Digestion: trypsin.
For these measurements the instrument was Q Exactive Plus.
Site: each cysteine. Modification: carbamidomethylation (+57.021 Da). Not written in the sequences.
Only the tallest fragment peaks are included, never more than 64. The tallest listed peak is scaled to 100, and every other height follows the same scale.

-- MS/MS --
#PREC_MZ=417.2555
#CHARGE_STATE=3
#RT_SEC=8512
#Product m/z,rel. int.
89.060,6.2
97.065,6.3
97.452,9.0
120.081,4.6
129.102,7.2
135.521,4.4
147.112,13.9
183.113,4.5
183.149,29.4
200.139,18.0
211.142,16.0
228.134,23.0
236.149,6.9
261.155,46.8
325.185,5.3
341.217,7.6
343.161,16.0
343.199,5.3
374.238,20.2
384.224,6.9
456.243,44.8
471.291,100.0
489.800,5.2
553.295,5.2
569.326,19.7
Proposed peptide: INIDIPLPLGGK
Confidence in the match: high
Alternatives: none
Modifications: none | Error: +0.4 ppm | Backbone bonds with an ion: 8 of 11 | Measured neutral mass: 1248.745 Da | Stretches of unproven order: I1-N2, P6-L7
What each peak is: y1-H2O 129.10 | y1 147.11 | internal IP-CO 183.15 | a2 200.14 | internal IP 211.14 | b2 228.13 | y5 2+ 236.15 | y3 261.16 | internal PLGG 325.19 | b3 341.22 | internal NID 343.16 | y4 374.24 | b4 456.24 | y5 471.29 | b5 569.33